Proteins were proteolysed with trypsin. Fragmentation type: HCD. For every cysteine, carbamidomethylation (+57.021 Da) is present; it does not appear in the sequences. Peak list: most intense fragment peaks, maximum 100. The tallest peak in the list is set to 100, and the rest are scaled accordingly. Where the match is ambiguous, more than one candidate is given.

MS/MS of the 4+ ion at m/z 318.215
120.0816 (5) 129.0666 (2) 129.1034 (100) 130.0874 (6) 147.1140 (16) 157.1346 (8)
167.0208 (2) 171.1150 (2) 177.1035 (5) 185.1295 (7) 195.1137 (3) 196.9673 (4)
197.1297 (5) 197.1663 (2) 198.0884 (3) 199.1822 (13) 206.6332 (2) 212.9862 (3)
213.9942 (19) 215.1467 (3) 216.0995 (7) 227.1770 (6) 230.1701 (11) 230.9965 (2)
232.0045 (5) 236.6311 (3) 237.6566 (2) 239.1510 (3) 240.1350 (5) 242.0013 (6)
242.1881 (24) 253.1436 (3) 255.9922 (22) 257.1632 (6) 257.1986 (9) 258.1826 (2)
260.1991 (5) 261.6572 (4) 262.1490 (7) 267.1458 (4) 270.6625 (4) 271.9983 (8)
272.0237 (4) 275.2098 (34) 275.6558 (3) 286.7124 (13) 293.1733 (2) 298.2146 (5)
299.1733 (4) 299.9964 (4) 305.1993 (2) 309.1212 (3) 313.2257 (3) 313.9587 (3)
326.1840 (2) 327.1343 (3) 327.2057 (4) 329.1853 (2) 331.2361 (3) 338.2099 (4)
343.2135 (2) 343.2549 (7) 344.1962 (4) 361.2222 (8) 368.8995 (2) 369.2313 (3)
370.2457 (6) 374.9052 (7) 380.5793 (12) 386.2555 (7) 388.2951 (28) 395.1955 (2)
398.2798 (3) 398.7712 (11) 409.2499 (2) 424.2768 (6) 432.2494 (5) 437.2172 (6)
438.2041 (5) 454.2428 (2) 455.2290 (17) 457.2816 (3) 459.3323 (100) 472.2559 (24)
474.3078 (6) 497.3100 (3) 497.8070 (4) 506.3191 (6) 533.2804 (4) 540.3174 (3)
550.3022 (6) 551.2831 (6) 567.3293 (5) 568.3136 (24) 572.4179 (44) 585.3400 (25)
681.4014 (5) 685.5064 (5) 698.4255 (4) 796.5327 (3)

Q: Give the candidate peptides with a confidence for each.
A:
* LKQSQLLALKK (prob. 99%)

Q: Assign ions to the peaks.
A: {"y1-H2O": 129.1034, "y1-NH3": 130.0874, "y1": 147.1140, "internal-LA-CO": 157.1346, "internal-LA": 185.1295, "internal-QS-H2O": 198.0884, "internal-LL-CO": 199.1822, "internal-QS": 216.0995, "internal-LL": 227.1770, "y4^2": 230.1701, "b2": 242.1881, "internal-KQ": 257.1632, "y2-H2O": 257.1986, "y2-NH3": 258.1826, "y2": 275.2098, "y5^2": 286.7124, "b5^2": 293.1733, "internal-LLA": 298.2146, "internal-ALK": 313.2257, "p-NH3^4": 313.9587, "internal-KQS-H2O": 326.1840, "internal-SQL": 329.1853, "y6^2": 343.2549, "internal-KQS": 344.1962, "b3": 370.2457, "y10^3": 386.2555, "y3": 388.2951, "y7-NH3^2": 398.7712, "b4": 457.2816, "y4": 459.3323, "internal-KQSQ": 472.2559, "y9-NH3^2": 506.3191, "b5-H2O": 567.3293, "b5-NH3": 568.3136, "y5": 572.4179, "b5": 585.3400, "b6-NH3": 681.4014, "y6": 685.5064, "b6": 698.4255, "y7-NH3": 796.5327}

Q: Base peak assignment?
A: The ion at m/z 459.3323 is y4, corresponding to the last 4 residues (ALKK), charge 1+.

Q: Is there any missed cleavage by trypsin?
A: 2, after K2 and K10.

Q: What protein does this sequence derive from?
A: CDK5 regulatory subunit-associated protein 3 (CDK5RAP3, Q96JB5), residues 441 to 451.